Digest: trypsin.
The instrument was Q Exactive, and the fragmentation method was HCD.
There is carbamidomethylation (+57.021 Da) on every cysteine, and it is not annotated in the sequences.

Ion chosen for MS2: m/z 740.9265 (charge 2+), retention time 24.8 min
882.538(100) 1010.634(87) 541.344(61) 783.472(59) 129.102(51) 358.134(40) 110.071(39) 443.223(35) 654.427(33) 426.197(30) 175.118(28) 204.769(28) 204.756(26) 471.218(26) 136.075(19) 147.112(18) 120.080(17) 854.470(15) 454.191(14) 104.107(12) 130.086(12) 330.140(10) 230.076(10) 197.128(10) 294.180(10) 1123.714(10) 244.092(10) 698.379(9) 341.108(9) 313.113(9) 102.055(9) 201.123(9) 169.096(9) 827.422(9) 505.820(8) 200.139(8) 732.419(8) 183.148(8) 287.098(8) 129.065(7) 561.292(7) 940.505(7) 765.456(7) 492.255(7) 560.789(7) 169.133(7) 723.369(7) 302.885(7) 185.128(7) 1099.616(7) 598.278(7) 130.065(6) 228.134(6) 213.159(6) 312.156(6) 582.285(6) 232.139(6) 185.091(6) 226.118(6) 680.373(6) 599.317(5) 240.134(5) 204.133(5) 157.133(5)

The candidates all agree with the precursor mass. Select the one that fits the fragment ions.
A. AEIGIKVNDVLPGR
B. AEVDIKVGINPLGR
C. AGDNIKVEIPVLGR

Candidate C: AGDNIKVEIPVLGR. Count the b and y ions that match: 4 for A, 2 for B and 17 for C.

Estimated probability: 0.99
Explained peaks:
y1: 175.118
y2: 232.139
y5: 541.344
y6: 654.427
y7: 783.472
y8: 882.538
y9: 1010.634
y9^2: 505.820
y10: 1123.714
b2: 129.065
b3: 244.092
b4: 358.134
b5: 471.218
b6: 599.317
b7: 698.379
b8: 827.422
b9: 940.505
y7-H2O: 765.456
b4-NH3: 341.108
b5-NH3: 454.191
b6-NH3: 582.285
b7-H2O: 680.373
a4: 330.140
a5: 443.223
precursor-NH3^2: 732.419
int. PV-CO: 169.133
int. PV: 197.128
int. NI-CO: 200.139
int. VL: 213.159
int. NI: 228.134
int. DN: 230.076
int. GDN: 287.098
immonium E: 102.055